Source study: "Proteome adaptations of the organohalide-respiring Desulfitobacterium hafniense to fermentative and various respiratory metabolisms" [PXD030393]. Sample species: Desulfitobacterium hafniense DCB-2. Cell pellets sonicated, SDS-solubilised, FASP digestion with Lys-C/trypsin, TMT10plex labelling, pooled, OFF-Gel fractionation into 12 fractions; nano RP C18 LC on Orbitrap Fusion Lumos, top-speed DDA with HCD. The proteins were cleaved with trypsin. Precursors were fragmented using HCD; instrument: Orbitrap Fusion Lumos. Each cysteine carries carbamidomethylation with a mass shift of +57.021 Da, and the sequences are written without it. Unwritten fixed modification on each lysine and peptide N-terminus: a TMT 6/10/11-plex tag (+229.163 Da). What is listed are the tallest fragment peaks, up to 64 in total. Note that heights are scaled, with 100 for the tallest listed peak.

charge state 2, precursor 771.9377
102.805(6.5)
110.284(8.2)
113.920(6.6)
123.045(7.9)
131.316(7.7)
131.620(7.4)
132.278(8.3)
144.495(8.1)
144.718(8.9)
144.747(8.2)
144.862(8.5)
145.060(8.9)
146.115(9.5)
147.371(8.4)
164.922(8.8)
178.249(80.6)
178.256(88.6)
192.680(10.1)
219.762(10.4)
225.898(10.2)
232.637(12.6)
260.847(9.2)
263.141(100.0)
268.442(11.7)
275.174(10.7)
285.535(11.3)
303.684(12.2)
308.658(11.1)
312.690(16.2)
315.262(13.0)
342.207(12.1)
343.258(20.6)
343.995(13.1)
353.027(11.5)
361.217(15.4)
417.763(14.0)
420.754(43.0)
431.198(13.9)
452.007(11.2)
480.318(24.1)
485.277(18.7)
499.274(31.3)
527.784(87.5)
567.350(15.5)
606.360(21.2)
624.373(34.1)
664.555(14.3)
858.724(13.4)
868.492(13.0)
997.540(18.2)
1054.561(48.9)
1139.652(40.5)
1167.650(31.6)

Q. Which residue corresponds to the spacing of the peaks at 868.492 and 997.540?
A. They sit 129.048 apart, and that matches glutamate (E) (residue mass 129.043).

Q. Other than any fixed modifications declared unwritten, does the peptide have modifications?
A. No, there is none to report.

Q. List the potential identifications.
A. IHSGPFEGLIPF
Est. probability: 0.99

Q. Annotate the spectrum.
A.
263.14: y2
315.26: a1
343.26: b1
431.20: internal-GPFE
480.32: b2
499.27: b7(2+)
527.78: b8(2+)
567.35: b3
606.36: b4-H2O
624.37: b4
868.49: b6
997.54: b7
1054.56: b8
1139.65: a9
1167.65: b9

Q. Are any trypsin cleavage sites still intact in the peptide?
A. None present.

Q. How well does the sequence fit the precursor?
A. The theoretical value, m/z 771.9295, yields a relative error of +10.6 ppm.

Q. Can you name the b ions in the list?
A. b1, b2, b3, b4, b6, b7, b8 and b9.